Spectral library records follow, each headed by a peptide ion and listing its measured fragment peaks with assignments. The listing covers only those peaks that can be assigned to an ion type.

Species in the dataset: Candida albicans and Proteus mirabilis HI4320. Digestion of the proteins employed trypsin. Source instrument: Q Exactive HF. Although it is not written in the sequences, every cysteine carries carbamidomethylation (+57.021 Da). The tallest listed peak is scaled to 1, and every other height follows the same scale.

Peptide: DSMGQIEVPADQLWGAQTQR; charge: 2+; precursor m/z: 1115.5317
	1370.6799  1.00 "y12"
	1087.5629  0.28 "y9"
	660.3424  0.21 "y6"
	175.1189  0.21 "y1"
	317.1284  0.17 "int(MGQ)"
	1469.7433  0.16 "y13"
	316.0957  0.16 "b3-H2O"
	519.1853  0.15 "b5"
	846.4191  0.14 "y7"
	1598.7864  0.13 "y14"
	186.0870  0.13 "int(GQ)"
	243.1335  0.11 "int(IE)"
	391.1288  0.10 "b4"
	632.2664  0.09 "b6"
	412.1820  0.08 "int(PADQ)"
	334.1063  0.08 "b3"
	532.2838  0.08 "y4"
	197.1279  0.07 "int(VP)"
	1712.8772  0.07 "y15 iso1"
	525.2670  0.07 "int(PADQL)"
	299.1711  0.06 "int(GQI)"
	404.2248  0.06 "y3"
	959.5099  0.06 "y8"
	1711.8689  0.06 "y15"
	428.2153  0.05 "int(GQIE)"
	615.2487  0.05 "b6-NH3"
	219.0802  0.05 "int(SM)"
	761.3160  0.05 "b7"
	502.1622  0.05 "b5-NH3"
	404.1595  0.05 "int(SMGQ)"
	1202.5947  0.05 "y10"
	501.1760  0.05 "b5-H2O"
	284.1240  0.04 "int(PAD)"
	603.3181  0.04 "y5"
	711.3427  0.04 "int(PADQLW)"
	614.2610  0.04 "b6-H2O"
	829.3860  0.04 "y7-NH3"
	203.0658  0.04 "b2"
	215.1387  0.04 "int(IE-CO)"
	1070.5338  0.04 "y9-NH3"
	303.1774  0.04 "y2"
	743.3008  0.03 "b7-H2O"
	373.1196  0.03 "b4-H2O"
Certainty: high

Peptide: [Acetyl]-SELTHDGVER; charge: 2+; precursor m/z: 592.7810
	460.2518  1.00 "y4"
	175.1190  0.74 "y1"
	241.0819  0.63 "b2-H2O"
	575.2783  0.52 "y5"
	712.3367  0.44 "y6"
	130.0504  0.40 "b1"
	813.3885  0.40 "y7"
	259.0926  0.25 "b2"
	253.0930  0.17 "int(HD)"
	158.0928  0.17 "y1-NH3"
	215.1390  0.16 "int(LT)"
	239.1140  0.11 "int(TH)"
	372.1769  0.10 "b3"
	926.4651  0.10 "y8"
	344.1830  0.10 "a3"
	197.1284  0.09 "int(LT-H2O)"
	287.1361  0.08 "y2-NH3"
	354.1379  0.06 "int(THD)"
	558.2515  0.06 "y5-NH3"
	304.1609  0.06 "y2"
	157.1094  0.06 "y1-H2O"
	356.6737  0.05 "y6++"
	187.1436  0.05 "int(LT-CO)"
Certainty: high

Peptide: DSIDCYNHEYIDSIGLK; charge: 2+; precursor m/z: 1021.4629
	317.2178  1.00 "y3"
	147.1125  0.89 "y1"
	130.0862  0.73 "y1-NH3"
	129.1023  0.64 "y1-H2O"
	517.3337  0.47 "y5"
	298.1370  0.41 "b3-H2O"
	260.1958  0.33 "y2"
	632.3632  0.33 "y6"
	908.5038  0.27 "y8"
	276.0640  0.24 "int(DC)"
	1297.4784  0.23 "b10"
	430.3012  0.22 "y4"
	201.1218  0.21 "int(SI)"
	136.0748  0.19 "immonium Y"
	175.0711  0.19 "a2"
	1134.4094  0.18 "b9"
	258.1437  0.18 "int(SIG)"
	431.1748  0.18 "b4"
	203.0644  0.17 "b2"
	173.1282  0.17 "int(SI-CO)"
	316.1485  0.15 "b3"
	229.1176  0.12 "int(ID)"
Certainty: high

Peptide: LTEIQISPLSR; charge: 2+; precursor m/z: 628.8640
	197.1282  1.00 "b2-H2O"
	800.4631  0.68 "y7"
	672.4027  0.63 "y6"
	326.1715  0.55 "b3-H2O"
	559.3185  0.54 "y5"
	215.1389  0.53 "b2"
	187.1436  0.50 "a2"
	175.1192  0.47 "y1"
	913.5478  0.31 "y8"
	1042.5804  0.29 "y9"
	472.2892  0.28 "y4"
	344.1818  0.23 "b3"
	455.2627  0.14 "y4-NH3"
Certainty: high